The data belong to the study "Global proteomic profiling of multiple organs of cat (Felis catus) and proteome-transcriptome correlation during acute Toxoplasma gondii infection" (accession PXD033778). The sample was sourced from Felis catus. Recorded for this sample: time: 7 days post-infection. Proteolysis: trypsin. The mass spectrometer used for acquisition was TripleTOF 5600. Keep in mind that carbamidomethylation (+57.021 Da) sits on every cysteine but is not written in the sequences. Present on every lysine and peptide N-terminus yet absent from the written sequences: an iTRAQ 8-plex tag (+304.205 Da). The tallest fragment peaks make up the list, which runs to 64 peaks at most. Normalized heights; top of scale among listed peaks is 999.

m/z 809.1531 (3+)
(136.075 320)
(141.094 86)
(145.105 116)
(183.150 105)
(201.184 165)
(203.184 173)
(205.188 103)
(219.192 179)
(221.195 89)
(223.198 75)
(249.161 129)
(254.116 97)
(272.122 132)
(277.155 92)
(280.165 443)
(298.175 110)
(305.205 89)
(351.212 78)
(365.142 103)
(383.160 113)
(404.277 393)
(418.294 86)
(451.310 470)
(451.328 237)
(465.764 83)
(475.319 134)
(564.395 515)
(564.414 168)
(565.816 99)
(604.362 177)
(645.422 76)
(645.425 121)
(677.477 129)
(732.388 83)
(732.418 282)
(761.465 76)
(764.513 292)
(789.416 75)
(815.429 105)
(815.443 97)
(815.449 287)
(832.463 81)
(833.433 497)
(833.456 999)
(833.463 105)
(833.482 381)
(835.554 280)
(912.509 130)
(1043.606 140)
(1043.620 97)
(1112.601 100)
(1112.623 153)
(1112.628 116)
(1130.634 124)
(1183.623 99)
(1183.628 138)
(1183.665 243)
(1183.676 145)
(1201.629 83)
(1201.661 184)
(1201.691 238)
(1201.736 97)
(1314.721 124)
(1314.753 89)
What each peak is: y1 at 451.310; y2 at 564.395; y3 at 677.477; y4 at 764.513; y5 at 835.554; b1 at 404.277; b2 at 475.319; b3 at 604.362; b4 at 732.418; b5 at 833.463; b7 at 1043.606; b8 at 1130.634; b9 at 1201.661; b10 at 1314.753; b5-H2O at 815.449; b6-H2O at 912.509; b8-H2O at 1112.623; b9-H2O at 1183.665; int. PLS-H2O at 280.165; int. PLS at 298.175; Imm-Y at 136.075
Ranked matches:
  VAEQTPLSALYLASLIK [99%]
Modified residues: only the fixed ones | Formula: C98[13C]14H189N25[15N]2O31 | Precursor mass error: -3.2 ppm | Explained intensity: 44% | Bond coverage: 14 of 16 | Source protein: Aldehyde dehydrogenase domain-containing protein (ALDH1B1, A0ABI7WQ65) | Location: 212-228 | Taxon: Felis catus | Precursor neutral mass: 2424.437 Da